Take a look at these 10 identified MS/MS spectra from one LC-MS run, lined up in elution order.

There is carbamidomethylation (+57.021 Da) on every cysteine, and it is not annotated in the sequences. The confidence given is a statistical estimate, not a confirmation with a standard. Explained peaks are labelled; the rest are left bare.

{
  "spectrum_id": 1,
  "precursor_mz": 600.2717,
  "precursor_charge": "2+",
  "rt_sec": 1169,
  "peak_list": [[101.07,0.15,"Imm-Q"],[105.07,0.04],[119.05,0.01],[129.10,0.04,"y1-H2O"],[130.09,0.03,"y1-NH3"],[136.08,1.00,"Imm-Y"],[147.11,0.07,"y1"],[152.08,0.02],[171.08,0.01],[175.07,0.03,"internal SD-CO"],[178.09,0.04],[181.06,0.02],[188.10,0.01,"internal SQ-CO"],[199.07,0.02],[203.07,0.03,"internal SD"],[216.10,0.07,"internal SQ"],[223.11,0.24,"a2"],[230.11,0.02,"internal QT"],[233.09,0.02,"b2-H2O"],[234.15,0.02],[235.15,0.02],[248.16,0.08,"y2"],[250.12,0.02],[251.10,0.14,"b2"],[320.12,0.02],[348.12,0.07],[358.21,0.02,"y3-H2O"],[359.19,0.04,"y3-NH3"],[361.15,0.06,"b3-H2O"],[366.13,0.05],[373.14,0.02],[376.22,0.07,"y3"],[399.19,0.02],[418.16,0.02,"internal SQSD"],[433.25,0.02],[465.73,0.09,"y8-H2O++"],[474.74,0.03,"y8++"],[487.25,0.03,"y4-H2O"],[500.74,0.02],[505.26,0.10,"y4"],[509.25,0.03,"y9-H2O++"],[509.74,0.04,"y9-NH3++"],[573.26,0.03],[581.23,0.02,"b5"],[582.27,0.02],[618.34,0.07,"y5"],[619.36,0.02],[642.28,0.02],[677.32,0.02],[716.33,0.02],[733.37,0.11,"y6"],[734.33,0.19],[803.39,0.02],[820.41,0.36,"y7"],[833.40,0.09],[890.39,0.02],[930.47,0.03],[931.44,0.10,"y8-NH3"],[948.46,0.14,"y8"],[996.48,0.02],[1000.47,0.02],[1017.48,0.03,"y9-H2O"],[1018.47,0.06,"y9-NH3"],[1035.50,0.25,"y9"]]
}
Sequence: YSQSDLEQTK via the M+1 peak [probable]
PTMs: none; Protein's organism: Homo sapiens

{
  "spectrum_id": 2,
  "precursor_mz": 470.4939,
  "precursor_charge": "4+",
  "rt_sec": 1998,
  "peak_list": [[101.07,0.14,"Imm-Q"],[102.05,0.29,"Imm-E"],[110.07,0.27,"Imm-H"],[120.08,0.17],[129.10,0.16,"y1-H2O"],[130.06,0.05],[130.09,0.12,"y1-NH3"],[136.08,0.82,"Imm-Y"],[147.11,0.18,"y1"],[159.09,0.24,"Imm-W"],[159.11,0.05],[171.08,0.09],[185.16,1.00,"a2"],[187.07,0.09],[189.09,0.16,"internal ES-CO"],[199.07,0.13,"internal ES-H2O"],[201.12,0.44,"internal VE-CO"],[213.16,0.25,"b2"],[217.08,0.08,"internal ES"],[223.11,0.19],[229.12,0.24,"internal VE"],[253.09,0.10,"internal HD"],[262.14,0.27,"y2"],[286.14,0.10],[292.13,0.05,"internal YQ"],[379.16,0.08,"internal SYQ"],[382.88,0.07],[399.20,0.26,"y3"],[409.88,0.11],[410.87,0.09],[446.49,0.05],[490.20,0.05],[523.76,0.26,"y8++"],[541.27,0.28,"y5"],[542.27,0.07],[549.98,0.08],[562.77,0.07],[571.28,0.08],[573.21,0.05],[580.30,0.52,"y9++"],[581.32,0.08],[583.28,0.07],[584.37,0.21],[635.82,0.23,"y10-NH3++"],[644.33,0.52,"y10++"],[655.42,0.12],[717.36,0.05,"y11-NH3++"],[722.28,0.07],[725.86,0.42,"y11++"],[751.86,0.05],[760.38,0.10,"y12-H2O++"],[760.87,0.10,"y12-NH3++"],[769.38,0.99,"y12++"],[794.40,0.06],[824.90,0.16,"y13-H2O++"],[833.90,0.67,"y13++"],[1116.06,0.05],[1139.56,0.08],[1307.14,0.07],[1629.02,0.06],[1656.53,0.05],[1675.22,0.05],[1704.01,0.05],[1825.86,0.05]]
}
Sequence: IVESYQIRYWAAHDK [confident]
PTMs: none; Protein's organism: Homo sapiens

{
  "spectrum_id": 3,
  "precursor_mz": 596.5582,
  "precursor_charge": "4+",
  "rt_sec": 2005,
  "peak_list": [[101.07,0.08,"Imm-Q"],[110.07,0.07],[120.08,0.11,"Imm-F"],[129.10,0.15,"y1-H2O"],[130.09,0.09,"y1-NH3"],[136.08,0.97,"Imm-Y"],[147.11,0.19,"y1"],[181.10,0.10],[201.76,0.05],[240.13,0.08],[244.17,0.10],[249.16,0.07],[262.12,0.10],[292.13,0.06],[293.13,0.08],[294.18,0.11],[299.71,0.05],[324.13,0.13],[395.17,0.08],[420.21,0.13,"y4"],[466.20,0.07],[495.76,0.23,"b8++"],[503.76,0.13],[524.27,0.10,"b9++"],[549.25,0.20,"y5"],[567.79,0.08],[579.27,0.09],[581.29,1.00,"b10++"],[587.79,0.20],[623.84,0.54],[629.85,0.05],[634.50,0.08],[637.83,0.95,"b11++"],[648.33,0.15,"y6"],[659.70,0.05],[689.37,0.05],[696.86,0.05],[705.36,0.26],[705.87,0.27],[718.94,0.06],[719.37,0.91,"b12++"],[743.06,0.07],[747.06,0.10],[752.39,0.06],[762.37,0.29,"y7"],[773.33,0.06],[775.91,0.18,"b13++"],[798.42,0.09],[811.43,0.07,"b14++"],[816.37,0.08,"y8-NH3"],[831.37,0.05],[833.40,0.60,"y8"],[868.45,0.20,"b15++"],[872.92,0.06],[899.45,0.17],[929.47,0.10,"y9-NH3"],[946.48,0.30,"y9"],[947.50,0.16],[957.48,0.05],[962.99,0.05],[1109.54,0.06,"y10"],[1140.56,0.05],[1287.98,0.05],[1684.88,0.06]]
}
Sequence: RRFVSQTN(deam)GNLYIANVEASDK [probable] / RRFVSQ(deam)TNGNLYIANVEASDK [unlikely]
The site of the modification is ambiguous.
PTMs: deamidation on N8; Protein's organism: Homo sapiens

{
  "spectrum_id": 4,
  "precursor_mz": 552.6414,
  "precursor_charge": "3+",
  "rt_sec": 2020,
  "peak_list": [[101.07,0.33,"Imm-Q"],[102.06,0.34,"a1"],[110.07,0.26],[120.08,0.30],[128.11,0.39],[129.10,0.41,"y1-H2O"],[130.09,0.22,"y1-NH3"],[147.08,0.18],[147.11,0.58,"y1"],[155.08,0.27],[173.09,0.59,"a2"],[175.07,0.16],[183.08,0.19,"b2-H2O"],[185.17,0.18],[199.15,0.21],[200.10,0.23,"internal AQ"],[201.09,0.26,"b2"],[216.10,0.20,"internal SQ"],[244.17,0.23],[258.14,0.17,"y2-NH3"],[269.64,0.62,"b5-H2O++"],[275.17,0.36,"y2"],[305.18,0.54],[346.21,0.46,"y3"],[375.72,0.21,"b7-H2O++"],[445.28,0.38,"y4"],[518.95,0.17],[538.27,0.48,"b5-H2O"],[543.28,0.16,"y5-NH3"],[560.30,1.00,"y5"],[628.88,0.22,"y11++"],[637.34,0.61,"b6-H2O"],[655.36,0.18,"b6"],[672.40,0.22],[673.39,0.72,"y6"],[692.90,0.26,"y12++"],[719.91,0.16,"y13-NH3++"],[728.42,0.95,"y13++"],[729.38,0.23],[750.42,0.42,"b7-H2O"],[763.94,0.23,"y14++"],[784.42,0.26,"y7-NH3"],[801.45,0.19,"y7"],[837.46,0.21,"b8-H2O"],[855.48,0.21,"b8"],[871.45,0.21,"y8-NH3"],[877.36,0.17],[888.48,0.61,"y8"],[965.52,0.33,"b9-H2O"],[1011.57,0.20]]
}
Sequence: EAAQRVLSQIDVAQK [confident]
PTMs: none; Protein's organism: Homo sapiens

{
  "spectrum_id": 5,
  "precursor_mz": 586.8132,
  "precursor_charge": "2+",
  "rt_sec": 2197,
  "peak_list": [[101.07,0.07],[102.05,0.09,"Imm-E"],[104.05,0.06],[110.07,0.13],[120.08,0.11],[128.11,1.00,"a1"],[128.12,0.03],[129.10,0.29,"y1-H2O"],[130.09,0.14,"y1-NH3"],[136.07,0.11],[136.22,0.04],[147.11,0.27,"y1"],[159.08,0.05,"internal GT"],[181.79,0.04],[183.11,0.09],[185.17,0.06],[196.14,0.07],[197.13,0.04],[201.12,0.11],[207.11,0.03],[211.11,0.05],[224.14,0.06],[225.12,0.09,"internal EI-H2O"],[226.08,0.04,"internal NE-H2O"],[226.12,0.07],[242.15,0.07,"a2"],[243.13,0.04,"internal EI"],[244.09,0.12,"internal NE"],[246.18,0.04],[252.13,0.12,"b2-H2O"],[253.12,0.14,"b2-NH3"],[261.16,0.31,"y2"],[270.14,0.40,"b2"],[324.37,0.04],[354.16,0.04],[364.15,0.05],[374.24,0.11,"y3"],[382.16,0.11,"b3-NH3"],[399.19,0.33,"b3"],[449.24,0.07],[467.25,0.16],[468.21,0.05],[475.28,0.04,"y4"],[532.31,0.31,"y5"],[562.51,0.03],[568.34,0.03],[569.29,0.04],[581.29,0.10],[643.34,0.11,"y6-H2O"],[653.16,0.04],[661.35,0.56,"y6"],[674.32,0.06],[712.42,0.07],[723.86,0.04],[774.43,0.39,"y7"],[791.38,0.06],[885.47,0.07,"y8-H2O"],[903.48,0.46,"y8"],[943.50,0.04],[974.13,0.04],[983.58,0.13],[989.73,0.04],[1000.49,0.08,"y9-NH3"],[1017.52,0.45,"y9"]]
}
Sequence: (ac)-LNEIEGTLNK [confident]
PTMs: acetylation on the N-terminus; Protein's organism: Homo sapiens

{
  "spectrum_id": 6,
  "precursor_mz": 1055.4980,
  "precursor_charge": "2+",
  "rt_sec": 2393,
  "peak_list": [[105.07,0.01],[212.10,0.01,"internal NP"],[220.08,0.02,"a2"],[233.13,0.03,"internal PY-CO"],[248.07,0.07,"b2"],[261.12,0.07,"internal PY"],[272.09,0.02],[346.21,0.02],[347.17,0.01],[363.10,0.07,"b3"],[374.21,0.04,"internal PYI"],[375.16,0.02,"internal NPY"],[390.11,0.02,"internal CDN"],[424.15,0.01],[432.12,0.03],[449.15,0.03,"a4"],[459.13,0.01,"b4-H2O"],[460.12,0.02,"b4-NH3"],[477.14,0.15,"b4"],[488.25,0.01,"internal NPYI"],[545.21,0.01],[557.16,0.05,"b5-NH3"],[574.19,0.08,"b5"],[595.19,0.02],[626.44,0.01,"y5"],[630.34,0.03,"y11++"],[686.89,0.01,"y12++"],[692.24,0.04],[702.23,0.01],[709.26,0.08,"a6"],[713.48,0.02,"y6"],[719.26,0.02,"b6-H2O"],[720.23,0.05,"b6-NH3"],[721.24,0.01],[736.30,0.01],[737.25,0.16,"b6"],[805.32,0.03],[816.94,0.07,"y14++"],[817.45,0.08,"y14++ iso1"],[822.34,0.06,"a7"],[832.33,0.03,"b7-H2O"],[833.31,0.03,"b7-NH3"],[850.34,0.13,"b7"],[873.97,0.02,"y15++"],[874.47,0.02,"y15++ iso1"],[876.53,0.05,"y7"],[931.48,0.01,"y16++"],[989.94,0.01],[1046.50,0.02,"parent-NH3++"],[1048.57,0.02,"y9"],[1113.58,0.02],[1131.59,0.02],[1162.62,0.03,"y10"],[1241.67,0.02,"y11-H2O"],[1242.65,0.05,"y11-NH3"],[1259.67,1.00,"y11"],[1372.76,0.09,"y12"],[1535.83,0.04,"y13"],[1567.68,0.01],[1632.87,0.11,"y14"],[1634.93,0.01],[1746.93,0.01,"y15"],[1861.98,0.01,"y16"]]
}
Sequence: SCDNPYIPNGDYSPLRIK via the M+1 peak [probable]
PTMs: only the fixed ones; Protein's organism: Homo sapiens

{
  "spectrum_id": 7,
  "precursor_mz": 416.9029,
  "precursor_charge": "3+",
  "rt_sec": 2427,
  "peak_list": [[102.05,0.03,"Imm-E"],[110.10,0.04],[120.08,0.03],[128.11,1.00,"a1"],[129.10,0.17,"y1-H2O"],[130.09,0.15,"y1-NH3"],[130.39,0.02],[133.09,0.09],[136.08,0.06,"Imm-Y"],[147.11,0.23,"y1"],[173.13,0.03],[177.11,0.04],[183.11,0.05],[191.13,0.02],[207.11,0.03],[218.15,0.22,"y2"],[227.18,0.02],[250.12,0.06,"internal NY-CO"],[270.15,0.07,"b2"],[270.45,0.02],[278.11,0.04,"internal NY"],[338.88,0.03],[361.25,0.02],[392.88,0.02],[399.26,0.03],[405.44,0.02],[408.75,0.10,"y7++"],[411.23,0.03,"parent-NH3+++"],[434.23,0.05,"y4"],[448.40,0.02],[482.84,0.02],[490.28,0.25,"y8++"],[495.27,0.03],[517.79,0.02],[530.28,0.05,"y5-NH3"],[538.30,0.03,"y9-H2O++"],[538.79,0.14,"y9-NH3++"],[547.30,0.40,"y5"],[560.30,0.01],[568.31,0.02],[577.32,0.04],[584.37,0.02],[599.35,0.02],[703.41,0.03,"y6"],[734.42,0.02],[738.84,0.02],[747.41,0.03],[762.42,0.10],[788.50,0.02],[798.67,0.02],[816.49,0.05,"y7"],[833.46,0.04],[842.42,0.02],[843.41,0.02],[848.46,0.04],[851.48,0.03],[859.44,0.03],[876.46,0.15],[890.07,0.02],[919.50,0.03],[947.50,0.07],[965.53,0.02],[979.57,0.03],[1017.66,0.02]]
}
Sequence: (ac)-LNYLRISEAK [confident]
PTMs: acetylation on the N-terminus; Protein's organism: Homo sapiens

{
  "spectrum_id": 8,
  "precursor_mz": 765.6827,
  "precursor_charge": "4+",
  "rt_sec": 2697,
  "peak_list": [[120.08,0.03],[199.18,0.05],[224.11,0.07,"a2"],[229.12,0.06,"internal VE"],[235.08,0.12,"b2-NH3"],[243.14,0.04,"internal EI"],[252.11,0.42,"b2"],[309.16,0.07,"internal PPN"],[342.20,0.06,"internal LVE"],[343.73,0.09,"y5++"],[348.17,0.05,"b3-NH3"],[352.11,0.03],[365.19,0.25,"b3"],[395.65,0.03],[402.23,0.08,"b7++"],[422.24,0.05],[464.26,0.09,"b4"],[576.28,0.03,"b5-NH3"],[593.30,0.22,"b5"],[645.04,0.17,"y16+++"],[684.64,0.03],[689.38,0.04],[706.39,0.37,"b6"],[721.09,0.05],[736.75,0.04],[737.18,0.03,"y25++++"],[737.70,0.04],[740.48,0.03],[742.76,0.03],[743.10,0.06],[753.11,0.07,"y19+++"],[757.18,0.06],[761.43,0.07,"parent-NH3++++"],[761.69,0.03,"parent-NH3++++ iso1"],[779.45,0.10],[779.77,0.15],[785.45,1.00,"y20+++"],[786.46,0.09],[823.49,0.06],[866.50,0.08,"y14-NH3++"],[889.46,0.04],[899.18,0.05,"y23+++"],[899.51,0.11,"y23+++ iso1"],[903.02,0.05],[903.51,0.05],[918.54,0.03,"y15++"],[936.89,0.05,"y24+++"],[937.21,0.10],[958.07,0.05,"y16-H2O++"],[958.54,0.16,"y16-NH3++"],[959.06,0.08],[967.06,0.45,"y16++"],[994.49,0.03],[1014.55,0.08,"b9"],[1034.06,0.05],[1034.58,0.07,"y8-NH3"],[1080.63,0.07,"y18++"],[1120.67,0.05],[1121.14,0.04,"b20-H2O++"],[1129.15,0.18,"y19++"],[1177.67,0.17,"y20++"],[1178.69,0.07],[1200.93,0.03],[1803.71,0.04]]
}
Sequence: NHLVEIPPNLPSSLVELRIHDNRIRK [probable]
PTMs: none; Protein's organism: Homo sapiens

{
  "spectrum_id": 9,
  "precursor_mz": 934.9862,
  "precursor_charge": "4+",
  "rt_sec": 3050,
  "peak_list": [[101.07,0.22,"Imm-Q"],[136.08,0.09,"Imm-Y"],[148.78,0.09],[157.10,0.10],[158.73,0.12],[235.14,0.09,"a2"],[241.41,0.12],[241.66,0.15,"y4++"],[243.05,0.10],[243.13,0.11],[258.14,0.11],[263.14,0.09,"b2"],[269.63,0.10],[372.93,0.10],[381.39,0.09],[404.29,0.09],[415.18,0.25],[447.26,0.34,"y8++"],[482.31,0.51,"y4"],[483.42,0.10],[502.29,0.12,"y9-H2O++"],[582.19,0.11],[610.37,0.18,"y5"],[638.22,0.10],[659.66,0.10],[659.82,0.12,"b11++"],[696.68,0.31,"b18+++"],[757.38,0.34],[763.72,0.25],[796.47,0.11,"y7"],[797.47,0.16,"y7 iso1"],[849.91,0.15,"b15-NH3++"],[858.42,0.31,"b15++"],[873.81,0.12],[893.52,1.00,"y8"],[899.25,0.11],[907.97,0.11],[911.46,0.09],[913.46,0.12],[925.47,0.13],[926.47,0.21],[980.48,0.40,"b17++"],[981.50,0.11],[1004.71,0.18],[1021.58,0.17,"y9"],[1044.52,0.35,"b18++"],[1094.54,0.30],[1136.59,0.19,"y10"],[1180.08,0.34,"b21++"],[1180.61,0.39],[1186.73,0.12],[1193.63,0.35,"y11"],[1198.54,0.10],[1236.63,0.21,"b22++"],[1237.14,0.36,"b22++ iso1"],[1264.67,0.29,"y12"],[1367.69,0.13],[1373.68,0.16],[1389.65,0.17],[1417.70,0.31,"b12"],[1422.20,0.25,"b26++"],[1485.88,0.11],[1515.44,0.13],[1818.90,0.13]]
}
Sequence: YVICVRFGGEHVPNSPFQVTALAGDQPSVQPPLR via the M+1 peak [probable]
PTMs: only the fixed ones; Protein's organism: Homo sapiens

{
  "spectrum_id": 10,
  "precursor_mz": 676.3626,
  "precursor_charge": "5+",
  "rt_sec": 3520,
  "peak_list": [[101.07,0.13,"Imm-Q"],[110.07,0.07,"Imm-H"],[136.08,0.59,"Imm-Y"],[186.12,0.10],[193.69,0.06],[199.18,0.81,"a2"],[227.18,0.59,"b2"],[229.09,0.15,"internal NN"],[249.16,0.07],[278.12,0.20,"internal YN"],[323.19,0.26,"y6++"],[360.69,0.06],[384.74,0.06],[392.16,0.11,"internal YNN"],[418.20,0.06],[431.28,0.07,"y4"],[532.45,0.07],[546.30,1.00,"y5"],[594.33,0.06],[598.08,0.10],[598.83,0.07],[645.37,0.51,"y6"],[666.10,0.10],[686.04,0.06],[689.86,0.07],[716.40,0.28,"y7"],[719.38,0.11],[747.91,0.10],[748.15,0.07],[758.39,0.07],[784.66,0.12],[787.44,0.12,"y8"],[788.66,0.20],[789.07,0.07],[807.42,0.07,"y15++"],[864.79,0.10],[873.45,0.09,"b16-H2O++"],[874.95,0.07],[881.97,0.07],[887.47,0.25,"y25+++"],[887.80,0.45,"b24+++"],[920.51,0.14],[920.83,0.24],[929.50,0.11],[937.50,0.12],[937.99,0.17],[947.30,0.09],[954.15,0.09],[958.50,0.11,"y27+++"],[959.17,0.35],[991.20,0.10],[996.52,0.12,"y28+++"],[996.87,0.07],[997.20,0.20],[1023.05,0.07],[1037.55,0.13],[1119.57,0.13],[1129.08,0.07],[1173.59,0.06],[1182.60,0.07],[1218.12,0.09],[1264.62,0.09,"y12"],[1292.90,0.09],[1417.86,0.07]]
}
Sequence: LLYNNVSNFGRLASTLVHLGEYQAAVDGARK via the M+1 peak [probable]
PTMs: none; Protein's organism: Homo sapiens

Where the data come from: Sample species: Homo sapiens. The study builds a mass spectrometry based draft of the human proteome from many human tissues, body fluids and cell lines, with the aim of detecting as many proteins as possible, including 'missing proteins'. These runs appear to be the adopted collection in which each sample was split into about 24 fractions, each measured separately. Protease: trypsin. Note that fragmentation was by HCD.